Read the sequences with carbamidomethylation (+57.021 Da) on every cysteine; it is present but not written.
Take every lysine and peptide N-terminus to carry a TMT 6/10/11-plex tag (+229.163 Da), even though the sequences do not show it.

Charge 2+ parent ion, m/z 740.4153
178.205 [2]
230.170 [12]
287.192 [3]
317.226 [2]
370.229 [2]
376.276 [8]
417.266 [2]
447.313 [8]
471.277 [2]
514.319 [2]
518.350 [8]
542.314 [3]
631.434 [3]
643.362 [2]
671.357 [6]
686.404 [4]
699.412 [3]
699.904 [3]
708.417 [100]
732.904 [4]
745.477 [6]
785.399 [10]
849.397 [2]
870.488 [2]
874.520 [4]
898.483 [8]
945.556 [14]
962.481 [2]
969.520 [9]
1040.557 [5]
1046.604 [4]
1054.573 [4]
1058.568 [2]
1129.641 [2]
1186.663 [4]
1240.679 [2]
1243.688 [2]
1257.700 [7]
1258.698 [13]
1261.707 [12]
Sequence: GM(+15.99)TAENLAAK
Chance of being right: 99%
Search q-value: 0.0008 | Source protein: 3-ketoacyl-CoA thiolase, mitochondrial (Acaa2, Q8BWT1) | Position in protein: 162-171 | Taxon: Mus musculus | Termini: one end was not made by the enzyme | Order taken from the database: none
Peak assignments: 376.276 y1, 447.313 y2, 518.350 y3, 631.434 y4, 745.477 y5, 874.520 y6, 945.556 y7, 1046.604 y8, 287.192 b1, 849.397 b6, 962.481 b7, 1129.641 y9-CH4SO, 370.229 b2-CH4SO, 471.277 b3-CH4SO, 542.314 b4-CH4SO, 671.357 b5-CH4SO, 785.399 b6-CH4SO, 898.483 b7-CH4SO, 969.520 b8-CH4SO, 1040.557 b9-CH4SO, 708.417 precursor-CH4SO^2, 230.170 tag ion

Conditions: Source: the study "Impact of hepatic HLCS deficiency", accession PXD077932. The biological source of the sample is Mus musculus. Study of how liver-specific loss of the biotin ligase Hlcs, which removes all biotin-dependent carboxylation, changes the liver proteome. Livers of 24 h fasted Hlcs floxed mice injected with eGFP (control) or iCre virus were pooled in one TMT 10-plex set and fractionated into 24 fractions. The sample: run type: fraction series; material: liver; genotype: Hlcs floxed; time: 24 h fasted; tmt mix: eGFP-injected control and iCre-injected Hlcs liver knockout; fraction: 14. For digestion, trypsin was used. Peptides were fragmented with HCD and the spectra were recorded on Orbitrap Fusion Lumos.